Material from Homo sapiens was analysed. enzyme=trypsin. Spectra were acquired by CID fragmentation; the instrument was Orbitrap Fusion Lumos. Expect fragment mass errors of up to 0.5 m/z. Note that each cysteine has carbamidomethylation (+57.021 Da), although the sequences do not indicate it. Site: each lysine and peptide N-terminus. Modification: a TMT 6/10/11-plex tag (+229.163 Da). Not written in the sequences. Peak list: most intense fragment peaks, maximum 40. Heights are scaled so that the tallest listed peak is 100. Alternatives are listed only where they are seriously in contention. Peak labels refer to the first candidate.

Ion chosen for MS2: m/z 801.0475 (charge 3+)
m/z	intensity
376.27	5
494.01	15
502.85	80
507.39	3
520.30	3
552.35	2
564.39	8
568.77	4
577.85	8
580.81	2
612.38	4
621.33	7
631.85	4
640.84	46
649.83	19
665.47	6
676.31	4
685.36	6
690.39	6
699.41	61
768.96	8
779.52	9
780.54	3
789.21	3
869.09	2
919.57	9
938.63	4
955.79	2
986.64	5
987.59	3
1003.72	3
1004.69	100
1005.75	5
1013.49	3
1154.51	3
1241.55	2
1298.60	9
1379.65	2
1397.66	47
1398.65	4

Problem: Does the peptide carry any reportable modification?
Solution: Yes, the peptide has oxidation on M5.

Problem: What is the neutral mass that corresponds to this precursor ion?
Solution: (m/z − 1.00728) × 3 = 2400.121 Da.

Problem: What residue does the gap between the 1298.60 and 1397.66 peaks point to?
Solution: Taking the difference yields 99.06, in agreement with valine (V), residue mass 99.07.

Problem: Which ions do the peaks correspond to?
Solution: 376.27 -> y1 +K; 507.39 -> y2 +M; 564.39 -> y3 +G; 665.47 -> y4 +T; 779.52 -> y5 +N; 1004.69 -> y7 +PQ; 502.85 -> y7^2+; 552.35 -> y8^2+ +V; 580.81 -> y9^2+ +G; 1154.51 -> b8; 577.85 -> b8^2+; 1241.55 -> b9 +S; 621.33 -> b9^2+; 1298.60 -> b10 +G; 649.83 -> b10^2+; 1397.66 -> b11 +V; 699.41 -> b11^2+; 869.09 -> b14^2+ +PQN; 919.57 -> b15^2+ +T; 1013.49 -> b17^2+ +GM; 986.64 -> y7-H2O; 494.01 -> y7-H2O^2+; 612.38 -> b9-H2O^2+; 640.84 -> b10-H2O^2+; 1379.65 -> b11-H2O; 690.39 -> b11-H2O^2+; 780.54 -> y5 M+1; 1005.75 -> y7 M+1; 1398.65 -> b11 M+1

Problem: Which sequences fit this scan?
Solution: SESEM(+15.99)ETDSGVPQNTGMK (prob. 99%)